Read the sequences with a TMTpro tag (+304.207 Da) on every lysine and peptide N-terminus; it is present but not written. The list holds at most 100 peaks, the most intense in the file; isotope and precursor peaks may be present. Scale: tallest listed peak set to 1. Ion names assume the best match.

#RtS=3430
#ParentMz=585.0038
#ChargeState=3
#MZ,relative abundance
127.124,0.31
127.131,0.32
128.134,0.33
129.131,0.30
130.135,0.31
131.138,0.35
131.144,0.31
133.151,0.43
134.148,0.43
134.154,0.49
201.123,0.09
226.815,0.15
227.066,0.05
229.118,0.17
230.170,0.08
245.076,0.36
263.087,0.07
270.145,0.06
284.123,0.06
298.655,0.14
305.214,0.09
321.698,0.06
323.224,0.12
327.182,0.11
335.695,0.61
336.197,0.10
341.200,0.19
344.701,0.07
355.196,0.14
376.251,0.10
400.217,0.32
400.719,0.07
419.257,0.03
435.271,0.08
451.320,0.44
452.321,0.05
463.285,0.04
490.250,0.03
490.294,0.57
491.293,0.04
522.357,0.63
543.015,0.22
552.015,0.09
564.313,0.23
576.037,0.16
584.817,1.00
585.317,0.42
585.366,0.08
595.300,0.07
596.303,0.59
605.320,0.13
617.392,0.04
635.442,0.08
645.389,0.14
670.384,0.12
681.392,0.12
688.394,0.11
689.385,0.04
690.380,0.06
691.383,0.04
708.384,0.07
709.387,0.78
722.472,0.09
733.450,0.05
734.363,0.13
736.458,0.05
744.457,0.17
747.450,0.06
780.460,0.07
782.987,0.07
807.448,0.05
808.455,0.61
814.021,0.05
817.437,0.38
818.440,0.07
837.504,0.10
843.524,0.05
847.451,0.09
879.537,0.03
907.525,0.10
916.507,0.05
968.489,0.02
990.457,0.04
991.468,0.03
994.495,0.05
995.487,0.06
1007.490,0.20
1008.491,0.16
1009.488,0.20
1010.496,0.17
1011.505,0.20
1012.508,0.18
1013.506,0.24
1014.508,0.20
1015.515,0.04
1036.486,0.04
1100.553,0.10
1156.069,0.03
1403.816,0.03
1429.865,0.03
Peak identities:
mz,ion
451.320,y1
522.357,y2
635.442,y3
722.472,y4
837.504,y5
419.257,y5^2
689.385,y10^2
376.251,b1
490.294,b2
688.394,b4
817.437,b5
916.507,b6
670.384,b4-H2O
1100.553,b8-H2O
305.214,whole tag
127.124,tag reporter
127.131,tag reporter
128.134,tag reporter
129.131,tag reporter
130.135,tag reporter
131.138,tag reporter
131.144,tag reporter
133.151,tag reporter
134.148,tag reporter
134.154,tag reporter
452.321,y1 iso1
491.293,b2 iso1
818.440,b5 iso1
Possible peptides:
- ANPTEVDSLAK, probability 99%
Theoretical neutral mass: 1751.9915 Da | Share of listed intensity explained: 38% | Backbone bonds with an ion: 9 of 10 | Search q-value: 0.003 | Protein: Peptidase, M23/M37 family (nlpD, Q6MRC1) | Position in protein: 21-31 | Residues whose order the peaks leave open: P3-T4

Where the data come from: Peptides were generated by digestion with trypsin. Source instrument: Orbitrap Fusion Lumos.